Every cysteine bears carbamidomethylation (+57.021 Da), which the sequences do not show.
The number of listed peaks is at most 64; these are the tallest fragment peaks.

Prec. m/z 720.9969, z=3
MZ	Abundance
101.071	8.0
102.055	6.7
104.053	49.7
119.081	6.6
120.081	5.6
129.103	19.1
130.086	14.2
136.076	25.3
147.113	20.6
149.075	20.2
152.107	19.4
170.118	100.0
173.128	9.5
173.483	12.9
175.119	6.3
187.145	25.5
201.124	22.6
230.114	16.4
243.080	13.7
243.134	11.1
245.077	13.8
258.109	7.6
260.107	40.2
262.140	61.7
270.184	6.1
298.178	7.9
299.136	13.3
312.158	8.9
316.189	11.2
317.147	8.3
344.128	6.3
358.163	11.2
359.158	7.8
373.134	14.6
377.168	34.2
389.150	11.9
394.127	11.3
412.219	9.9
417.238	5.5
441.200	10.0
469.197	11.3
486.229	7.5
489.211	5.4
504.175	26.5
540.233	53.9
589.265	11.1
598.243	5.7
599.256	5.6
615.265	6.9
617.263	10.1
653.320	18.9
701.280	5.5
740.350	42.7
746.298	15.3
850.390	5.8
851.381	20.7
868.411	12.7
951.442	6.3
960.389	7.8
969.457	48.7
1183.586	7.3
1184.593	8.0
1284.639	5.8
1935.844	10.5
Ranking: {"MQEDIEMTK[hydroxyisobutyryl]TQSIYDDK": "90%"}
Formula: C90H145N21O36S2
Monoisotopic mass: 2159.9603 Da
Precursor error: +4.0 ppm
Explained intensity: 73%
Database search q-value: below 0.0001
Peak assignments:
mz,ion
262.140,y2
540.233,y4
104.053,imm(M)
969.457,y8
740.350,y6
260.107,b2
377.168,y3
504.175,b4
136.076,imm(Y)
201.124,internal-SI
851.381,y7-NH3
147.113,y1
129.103,y1-H2O
653.320,y5
230.114,internal-TQ
746.298,b6
373.134,internal-QED
130.086,y1-NH3
245.077,internal-ED
243.080,b2-NH3
299.136,internal-TQS-H2O
868.411,y7
389.150,b3
394.127,internal-YDD
358.163,internal-EDI
316.189,internal-TK[hydroxyisobutyryl]
243.134,internal-IE
589.265,a5
617.263,b5
173.128,internal-SI-CO
317.147,internal-TQS
101.071,imm(Q)
1184.593,y9 isotope
298.178,internal-TK[hydroxyisobutyryl]-H2O
960.389,b8-H2O
359.158,y3-H2O
258.109,internal-QE
1183.586,y9
102.055,imm(E)
951.442,y15++
1284.639,y10
850.390,y7-H2O
599.256,b5-H2O
417.238,internal-TK[hydroxyisobutyryl]T

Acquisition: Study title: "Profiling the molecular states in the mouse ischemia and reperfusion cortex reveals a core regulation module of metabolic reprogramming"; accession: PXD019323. Organism of origin: Mus musculus. enzyme=trypsin. The instrument was Q Exactive Plus, and the fragmentation method was HCD.